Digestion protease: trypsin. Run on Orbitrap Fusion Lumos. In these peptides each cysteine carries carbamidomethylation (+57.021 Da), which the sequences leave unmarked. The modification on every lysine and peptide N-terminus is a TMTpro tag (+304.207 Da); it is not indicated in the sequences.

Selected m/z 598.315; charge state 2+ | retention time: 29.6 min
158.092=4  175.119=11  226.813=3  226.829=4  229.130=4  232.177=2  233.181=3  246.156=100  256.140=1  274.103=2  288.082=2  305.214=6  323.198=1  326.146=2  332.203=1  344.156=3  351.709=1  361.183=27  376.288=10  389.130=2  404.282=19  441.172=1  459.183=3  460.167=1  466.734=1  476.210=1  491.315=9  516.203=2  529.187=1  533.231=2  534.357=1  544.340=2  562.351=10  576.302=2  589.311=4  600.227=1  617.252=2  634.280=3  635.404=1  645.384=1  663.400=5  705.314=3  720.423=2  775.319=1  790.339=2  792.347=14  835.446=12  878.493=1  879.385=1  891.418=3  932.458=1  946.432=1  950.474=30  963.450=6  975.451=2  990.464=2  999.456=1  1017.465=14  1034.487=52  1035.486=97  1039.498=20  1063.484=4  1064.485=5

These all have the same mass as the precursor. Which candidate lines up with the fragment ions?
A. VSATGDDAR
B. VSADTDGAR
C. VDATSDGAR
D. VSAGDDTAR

A, that is, VSATGDDAR.

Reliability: high, 99%
Ions assigned: y_1-NH3 158.09 | y_1 175.12 | y_2-NH3 229.13 | y_2 246.16 | int. TGD 274.10 | int. GDD 288.08 | whole tag 305.21 | y_3-NH3 344.16 | y_3 361.18 | a_1 376.29 | int. TGDD 389.13 | b_1 404.28 | y_4-NH3 459.18 | y_4 476.21 | b_2 491.32 | y_5-NH3 516.20 | y_5 533.23 | a_3 534.36 | b_3-H2O 544.34 | b_3 562.35 | prec-H2O(2+) 589.31 | y_6-NH3 617.25 | y_6 634.28 | a_4 635.40 | b_4-H2O 645.38 | b_4 663.40 | y_7 705.31 | b_5 720.42 | y_8-NH3 775.32 | y_8 792.35 | b_6 835.45 | b_7-H2O 932.46 | b_7 950.47